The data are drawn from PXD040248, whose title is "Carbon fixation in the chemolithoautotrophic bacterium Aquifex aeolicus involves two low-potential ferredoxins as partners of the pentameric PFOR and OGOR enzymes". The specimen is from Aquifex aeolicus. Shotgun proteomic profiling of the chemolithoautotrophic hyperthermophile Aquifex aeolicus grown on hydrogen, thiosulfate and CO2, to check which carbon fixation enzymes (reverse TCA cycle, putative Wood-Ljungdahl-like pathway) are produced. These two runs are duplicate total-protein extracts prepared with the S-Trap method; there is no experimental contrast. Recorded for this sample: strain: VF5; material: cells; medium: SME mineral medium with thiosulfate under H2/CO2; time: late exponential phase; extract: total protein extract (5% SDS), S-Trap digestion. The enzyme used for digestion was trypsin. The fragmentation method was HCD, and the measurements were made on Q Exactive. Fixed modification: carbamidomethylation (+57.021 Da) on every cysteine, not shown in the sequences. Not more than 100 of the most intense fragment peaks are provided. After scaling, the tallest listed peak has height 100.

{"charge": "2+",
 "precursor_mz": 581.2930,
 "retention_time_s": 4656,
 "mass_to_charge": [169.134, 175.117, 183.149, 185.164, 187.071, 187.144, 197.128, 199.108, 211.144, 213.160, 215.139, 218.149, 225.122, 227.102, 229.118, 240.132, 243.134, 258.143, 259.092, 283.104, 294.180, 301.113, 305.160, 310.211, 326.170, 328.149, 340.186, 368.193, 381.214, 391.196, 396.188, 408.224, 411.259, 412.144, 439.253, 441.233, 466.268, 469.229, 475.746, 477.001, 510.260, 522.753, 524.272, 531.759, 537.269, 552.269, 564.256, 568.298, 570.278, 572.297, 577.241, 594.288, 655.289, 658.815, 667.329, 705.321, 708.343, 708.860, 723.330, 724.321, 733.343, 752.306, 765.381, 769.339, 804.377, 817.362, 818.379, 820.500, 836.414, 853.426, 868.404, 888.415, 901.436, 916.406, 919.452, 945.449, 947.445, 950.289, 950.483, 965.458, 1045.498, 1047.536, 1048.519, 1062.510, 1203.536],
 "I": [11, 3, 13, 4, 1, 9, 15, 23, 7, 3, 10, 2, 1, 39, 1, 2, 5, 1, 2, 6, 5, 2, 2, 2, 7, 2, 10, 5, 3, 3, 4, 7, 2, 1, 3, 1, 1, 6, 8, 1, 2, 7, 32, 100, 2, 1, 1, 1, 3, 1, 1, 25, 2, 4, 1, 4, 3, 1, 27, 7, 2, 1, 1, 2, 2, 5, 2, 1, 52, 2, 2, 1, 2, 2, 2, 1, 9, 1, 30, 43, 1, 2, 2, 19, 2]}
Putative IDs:
1) VPELEGENFK 99%
Modified residues: none; Protein's organism: Aquifex aeolicus
Matched peaks: [(531.76, "y9^2"), (836.41, "y7"), (965.46, "y8"), (227.10, "int(PE)"), (723.33, "y6"), (594.29, "y5"), (199.11, "int(PE-CO)"), (1062.51, "y9"), (197.13, "b2"), (169.13, "a2"), (340.19, "int(PEL)"), (215.14, "int(EL-CO)"), (947.45, "y8-H2O"), (408.22, "y3"), (326.17, "b3"), (522.75, "y9-H2O^2"), (283.10, "int(GEN-H2O)"), (469.23, "int(PELE)"), (294.18, "y2"), (243.13, "int(EL)"), (705.32, "y6-H2O"), (391.20, "y3-NH3"), (439.25, "b4"), (655.29, "int(PELEGE)"), (537.27, "y4"), (868.40, "b8"), (301.11, "int(GEN)"), (411.26, "a4"), (568.30, "b5"), (225.12, "int(EL-H2O)"), (187.07, "int(EG)")]